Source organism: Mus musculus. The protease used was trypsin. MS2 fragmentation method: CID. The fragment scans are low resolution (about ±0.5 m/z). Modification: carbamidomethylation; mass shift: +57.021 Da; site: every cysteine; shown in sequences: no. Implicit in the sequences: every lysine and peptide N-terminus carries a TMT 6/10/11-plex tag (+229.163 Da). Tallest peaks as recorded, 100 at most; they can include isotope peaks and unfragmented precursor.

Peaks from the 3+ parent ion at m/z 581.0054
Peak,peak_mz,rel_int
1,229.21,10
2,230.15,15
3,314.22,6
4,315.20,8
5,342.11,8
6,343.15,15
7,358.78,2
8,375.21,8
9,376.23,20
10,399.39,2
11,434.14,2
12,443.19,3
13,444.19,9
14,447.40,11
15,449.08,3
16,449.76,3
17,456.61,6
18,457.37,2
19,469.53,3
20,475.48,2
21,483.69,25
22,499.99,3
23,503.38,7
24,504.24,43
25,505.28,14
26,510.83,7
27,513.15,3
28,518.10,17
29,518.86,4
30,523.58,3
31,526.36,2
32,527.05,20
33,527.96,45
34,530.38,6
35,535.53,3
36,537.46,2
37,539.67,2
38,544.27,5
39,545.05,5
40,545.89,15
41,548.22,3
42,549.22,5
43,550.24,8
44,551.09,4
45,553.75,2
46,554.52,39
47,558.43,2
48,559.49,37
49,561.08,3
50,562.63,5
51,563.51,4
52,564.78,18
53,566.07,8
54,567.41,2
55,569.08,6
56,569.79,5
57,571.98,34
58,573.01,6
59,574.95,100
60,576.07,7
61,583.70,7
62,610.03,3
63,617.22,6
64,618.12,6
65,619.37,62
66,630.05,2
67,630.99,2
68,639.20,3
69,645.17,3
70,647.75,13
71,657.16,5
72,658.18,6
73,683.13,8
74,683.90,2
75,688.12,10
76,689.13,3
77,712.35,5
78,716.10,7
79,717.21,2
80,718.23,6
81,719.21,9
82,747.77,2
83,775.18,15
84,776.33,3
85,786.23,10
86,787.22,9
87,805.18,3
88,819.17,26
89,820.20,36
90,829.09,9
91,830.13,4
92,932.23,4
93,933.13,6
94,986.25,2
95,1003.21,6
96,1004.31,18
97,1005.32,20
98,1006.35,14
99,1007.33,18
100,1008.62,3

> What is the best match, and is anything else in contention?
SAAGEALHSLAGAK (confidence 99%)

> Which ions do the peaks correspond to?
mz,ion
376.23,y1
447.40,y2
483.69,b8²⁺
504.24,y3
505.28,y3 isotope
518.10,b9-H2O²⁺
527.05,b9²⁺
619.37,b11²⁺
645.17,b5
647.75,b12²⁺
775.18,y6
776.33,y6 isotope

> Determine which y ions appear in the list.
y1, y2, y3 and y6.

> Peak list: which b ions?
b5, b8, b9, b11 and b12.